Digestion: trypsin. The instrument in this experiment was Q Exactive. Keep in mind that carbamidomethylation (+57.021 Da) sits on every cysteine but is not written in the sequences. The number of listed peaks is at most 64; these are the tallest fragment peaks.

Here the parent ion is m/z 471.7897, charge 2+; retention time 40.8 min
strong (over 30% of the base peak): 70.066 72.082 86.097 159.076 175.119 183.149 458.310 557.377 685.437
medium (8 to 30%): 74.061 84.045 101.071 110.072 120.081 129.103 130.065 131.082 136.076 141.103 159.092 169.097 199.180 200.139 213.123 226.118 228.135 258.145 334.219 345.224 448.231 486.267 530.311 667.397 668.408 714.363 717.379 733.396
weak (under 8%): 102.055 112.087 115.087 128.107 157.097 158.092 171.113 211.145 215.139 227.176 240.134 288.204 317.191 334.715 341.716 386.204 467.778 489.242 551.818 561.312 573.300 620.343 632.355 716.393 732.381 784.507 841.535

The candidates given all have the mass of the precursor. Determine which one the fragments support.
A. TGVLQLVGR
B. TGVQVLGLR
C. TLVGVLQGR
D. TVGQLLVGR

Best fit: B

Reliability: 99%
Labelled peaks: [(72.082, "V immonium"), (74.061, "a1"), (84.045, "Q-17 immonium"), (86.097, "L/I immonium"), (101.071, "Q immonium"), (112.087, "R-17 immonium"), (129.103, "int(GV-28)"), (131.082, "a2"), (157.097, "int(GV)"), (158.092, "y1-17"), (159.076, "b2"), (171.113, "int(LG)"), (175.119, "y1"), (200.139, "int(VQ-28)"), (228.135, "int(VQ)"), (240.134, "b3-18"), (258.145, "b3"), (288.204, "y2"), (345.224, "y3"), (386.204, "b4"), (458.310, "y4"), (557.377, "y5"), (668.408, "y6-17"), (685.437, "y6"), (784.507, "y7")]